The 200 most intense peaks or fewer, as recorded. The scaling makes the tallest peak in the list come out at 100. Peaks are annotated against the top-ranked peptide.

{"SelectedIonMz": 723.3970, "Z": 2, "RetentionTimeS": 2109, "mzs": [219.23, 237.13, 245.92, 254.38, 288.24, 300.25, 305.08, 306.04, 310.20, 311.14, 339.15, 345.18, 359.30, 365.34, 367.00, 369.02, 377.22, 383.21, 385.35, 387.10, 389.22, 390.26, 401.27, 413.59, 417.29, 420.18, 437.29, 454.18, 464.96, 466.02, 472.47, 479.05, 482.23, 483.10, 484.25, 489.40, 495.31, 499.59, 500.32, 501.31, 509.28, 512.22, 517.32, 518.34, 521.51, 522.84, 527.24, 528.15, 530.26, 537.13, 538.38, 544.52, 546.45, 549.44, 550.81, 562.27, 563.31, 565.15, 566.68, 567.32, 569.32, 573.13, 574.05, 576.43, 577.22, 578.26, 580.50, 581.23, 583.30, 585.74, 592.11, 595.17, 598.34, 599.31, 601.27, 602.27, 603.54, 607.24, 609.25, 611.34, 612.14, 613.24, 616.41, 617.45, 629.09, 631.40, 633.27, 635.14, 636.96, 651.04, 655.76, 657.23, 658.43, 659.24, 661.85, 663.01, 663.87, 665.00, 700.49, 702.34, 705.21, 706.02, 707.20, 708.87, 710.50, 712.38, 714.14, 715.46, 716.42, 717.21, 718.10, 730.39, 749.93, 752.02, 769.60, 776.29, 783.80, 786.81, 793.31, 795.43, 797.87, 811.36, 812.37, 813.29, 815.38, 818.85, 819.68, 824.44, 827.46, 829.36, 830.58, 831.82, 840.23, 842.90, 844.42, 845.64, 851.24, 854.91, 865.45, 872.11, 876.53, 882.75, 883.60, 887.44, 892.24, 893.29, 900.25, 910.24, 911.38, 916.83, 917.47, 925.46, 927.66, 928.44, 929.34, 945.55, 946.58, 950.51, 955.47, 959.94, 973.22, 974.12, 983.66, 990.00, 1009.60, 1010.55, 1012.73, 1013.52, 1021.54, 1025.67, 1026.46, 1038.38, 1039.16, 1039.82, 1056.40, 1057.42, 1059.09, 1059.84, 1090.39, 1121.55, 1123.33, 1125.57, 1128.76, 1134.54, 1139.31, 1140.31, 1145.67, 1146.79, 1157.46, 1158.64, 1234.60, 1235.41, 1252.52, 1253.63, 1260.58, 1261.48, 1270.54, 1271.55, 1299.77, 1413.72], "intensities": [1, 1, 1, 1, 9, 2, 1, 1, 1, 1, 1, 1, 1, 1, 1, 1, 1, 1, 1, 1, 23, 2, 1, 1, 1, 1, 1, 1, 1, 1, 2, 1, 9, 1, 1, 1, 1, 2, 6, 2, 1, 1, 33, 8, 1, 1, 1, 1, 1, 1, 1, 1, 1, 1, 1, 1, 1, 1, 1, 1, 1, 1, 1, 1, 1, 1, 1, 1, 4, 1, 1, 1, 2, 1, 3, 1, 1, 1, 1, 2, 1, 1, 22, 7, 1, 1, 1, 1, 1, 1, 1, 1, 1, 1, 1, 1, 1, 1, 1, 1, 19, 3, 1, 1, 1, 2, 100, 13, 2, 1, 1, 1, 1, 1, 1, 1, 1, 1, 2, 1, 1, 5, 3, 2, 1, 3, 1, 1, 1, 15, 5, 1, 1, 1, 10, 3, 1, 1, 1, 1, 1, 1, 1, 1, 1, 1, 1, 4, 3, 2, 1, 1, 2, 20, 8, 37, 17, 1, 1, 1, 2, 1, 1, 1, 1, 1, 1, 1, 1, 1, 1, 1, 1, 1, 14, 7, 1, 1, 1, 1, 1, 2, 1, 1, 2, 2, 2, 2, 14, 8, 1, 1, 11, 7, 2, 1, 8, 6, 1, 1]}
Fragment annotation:
y2 +IR 288.24
y3 +T 389.22
y4 +Q 517.32
y5 +V 616.41
y6 +V 715.46
y7 +E 844.42
y8 +T 945.55
y10 +SI 1145.67
b6 601.27
b8 +EV 829.36
b9 +V 928.44
b10 +Q 1056.40
b11 +T 1157.46
b12 +I 1270.54
y5-H2O 598.34
b5-H2O 482.23
b6-H2O 583.30
b7-H2O 712.38
b8-H2O 811.36
b12-H2O 1252.52
p-H2O++ 714.14
y3 M+1 390.26
b5-H2O M+1 483.10
y4 M+1 518.34
y5-H2O M+1 599.31
b6 M+1 602.27
y5 M+1 617.45
y6 M+1 716.42
b8-H2O M+1 812.37
b9 M+1 929.34
y8 M+1 946.58
b10 M+1 1057.42
y10 M+1 1146.79
b11 M+1 1158.64
b12 M+1 1271.55
Sequences that fit:
* ALDSITEVVQTIR picked at isotope +1 0.50
* ALDSITEVVQ[+0.9840]TIR 0.40
The 1 Da shift has two readings: isotope or deamidation.

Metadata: The material is from Arabidopsis thaliana. Digestion of the proteins employed trypsin. Note that the data were acquired on LTQ Orbitrap with CID fragmentation. Expect fragment mass errors of up to 0.5 m/z.